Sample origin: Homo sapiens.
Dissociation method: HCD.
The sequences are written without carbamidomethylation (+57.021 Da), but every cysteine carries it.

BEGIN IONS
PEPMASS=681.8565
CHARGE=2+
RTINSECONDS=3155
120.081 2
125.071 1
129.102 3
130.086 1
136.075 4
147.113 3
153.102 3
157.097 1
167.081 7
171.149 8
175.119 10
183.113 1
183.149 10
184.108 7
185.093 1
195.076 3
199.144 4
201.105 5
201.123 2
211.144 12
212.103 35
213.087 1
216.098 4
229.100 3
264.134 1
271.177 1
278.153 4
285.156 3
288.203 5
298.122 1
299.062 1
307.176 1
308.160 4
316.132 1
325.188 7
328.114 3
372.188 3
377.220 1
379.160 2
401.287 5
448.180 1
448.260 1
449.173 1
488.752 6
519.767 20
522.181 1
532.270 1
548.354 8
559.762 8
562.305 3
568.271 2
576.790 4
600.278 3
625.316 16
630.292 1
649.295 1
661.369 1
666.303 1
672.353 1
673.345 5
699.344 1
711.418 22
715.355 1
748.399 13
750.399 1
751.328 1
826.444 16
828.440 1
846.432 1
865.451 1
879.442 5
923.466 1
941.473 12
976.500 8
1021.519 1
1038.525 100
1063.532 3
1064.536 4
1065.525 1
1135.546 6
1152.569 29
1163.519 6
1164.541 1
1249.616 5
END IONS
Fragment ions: y1 +R 175.119; y2 +L 288.203; y3 +L 401.287; y4 +F 548.354; y5 +Y 711.418; y6 +D 826.444; y7 +D 941.473; y8 +P 1038.525; y8^2+ 519.767; y9 +N 1152.569; y9^2+ 576.790; y10 +P 1249.616; y10^2+ 625.316; b2 +LP 211.144; b3 +N 325.188; y2-NH3 271.177; y7-H2O 923.466; y9-NH3 1135.546; y9-NH3^2+ 568.271; b3-H2O 307.176; b3-NH3 308.160; a2 183.149; p-NH3^2+ 673.345; int(PN-CO) 184.108; int(PD-CO) 185.093; int(PN) 212.103; int(PD) 213.087; int(PDD) 328.114; int(PDDYFL) 751.328; imm F 120.081; imm Y 136.075
Peptide: LPNPDDYFLLR - almost certain, 99%
Theoretical neutral mass: 1361.6980 Da
Bonds covered: 10 of 10
Neutral mass: 1361.698 Da